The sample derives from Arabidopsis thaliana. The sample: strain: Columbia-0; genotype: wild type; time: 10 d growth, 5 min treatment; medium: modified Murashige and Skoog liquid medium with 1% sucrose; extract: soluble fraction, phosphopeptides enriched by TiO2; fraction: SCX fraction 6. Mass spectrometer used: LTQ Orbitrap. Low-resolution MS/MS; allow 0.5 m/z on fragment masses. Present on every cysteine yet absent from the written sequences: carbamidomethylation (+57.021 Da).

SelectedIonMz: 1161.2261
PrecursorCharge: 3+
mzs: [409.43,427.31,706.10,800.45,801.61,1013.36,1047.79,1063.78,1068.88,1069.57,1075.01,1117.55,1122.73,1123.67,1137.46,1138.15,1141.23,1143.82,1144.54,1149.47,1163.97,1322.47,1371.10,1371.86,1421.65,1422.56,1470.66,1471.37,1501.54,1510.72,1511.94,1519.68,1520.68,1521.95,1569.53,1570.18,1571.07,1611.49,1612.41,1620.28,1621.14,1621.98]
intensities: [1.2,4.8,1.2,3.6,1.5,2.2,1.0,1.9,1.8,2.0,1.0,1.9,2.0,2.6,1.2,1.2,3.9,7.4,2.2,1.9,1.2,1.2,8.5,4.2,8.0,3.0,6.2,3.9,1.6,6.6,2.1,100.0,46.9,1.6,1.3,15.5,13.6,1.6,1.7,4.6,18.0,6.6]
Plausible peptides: none found
Neutral mass: 3480.656 Da